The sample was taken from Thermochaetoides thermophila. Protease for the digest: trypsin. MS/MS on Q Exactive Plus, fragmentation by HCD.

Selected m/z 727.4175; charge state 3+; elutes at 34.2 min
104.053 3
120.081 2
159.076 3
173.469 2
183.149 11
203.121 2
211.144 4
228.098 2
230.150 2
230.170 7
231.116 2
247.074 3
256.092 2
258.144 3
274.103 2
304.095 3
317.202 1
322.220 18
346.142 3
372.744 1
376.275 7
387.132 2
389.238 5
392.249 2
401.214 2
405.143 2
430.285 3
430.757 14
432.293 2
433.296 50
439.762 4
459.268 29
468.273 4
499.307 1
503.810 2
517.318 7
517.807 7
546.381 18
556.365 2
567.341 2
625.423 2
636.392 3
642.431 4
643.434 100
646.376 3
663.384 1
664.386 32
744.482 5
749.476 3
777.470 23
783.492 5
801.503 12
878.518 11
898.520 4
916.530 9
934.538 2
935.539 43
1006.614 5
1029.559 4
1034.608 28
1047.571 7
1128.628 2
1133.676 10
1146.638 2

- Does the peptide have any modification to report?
  Yes, the peptide has a TMT 6/10/11-plex tag on the N-terminus and a TMT 6/10/11-plex tag on K17.

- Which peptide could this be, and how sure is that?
  (tmt)-SLSFITGVVMDGTPIGK(tmt)
Conf.: 99%

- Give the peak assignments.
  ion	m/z
M immonium	104.053
F immonium	120.081
internal TG	159.076
internal PI-CO	183.149
internal VM-CO	203.121
internal PI	211.144
intact tag	230.170
internal VM	231.116
internal MD	247.074
internal DGT-H2O	256.092
internal TGV	258.144
internal DGT	274.103
internal MDG	304.095
b1	317.202
y4++	322.220
internal VMD	346.142
y5++	372.744
y1	376.275
y6-H2O++	392.249
internal MDGT	405.143
b2	430.285
y2	433.296
b3-H2O	499.307
b3	517.318
y3	546.381
y4-H2O	625.423
a4	636.392
y4	643.434
b4-H2O	646.376
b4	664.386
y5	744.482
a5	749.476
b5	777.470
y6-H2O	783.492
y6	801.503
b6	878.518
y7-H2O	898.520
y7	916.530
b7	935.539
a8	1006.614
y8-H2O	1029.559
b8	1034.608
y8	1047.571
y9-H2O	1128.628
b9	1133.676
y9	1146.638

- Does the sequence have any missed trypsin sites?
  No missed cleavages.

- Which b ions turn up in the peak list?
  b1, b2, b3, b4, b5, b6, b7, b8 and b9.